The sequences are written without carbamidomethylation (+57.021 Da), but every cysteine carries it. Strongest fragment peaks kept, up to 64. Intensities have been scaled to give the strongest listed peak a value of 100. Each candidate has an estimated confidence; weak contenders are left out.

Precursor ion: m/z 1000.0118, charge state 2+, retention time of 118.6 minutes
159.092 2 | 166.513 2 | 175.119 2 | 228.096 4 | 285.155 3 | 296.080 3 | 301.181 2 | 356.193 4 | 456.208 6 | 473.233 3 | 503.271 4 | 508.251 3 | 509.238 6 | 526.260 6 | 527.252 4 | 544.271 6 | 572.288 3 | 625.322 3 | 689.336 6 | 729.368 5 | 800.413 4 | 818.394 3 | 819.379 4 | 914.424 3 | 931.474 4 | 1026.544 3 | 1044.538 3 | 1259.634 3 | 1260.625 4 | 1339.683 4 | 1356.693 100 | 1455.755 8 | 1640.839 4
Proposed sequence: STGLNAVPSQILEGQ[Deamidated]WAAR (near certain)
Elemental formula: C87H139N25O29 | Mass error: -4.0 ppm | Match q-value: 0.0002 | Protein's organism: Homo sapiens | Order not shown by the fragments: S1-L4, S9-Q10, I11-E13, G14-Q15, W16-A18
Fragment matches: 159.09 -> Imm-W; 175.12 -> y(1); 228.10 -> b(3)-H2O; 285.16 -> int(GLN); 356.19 -> int(GLNA); 456.21 -> b(5)-NH3; 473.23 -> b(5); 503.27 -> y(4); 526.26 -> b(6)-H2O; 527.25 -> b(6)-NH3; 544.27 -> b(6); 625.32 -> b(7)-H2O; 689.34 -> y(6); 914.42 -> y(8)-NH3; 1026.54 -> y(9)-H2O; 1044.54 -> y(9); 1259.63 -> y(11); 1356.69 -> y(12); 1455.76 -> y(13); 1640.84 -> y(15)

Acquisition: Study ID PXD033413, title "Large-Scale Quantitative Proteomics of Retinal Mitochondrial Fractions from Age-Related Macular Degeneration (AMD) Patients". Species sampled: Homo sapiens. Label-free quantitative proteomics of organelle (mitochondria)-enriched fractions of retinal pigment epithelium from human donor eyes, comparing donors without AMD (Minnesota Grading System stage 1) with donors with early AMD (stage 2). The aim is to find dysregulation of the RPE mitochondrial proteome during the transition from healthy aging to early AMD. Conditions of this sample: material: retinal pigment epithelium, organelle-enriched fraction; clinical group: early AMD (Minnesota Grading System stage 2). Peptides were generated by digestion with trypsin. Note that the instrument was Orbitrap Fusion Lumos.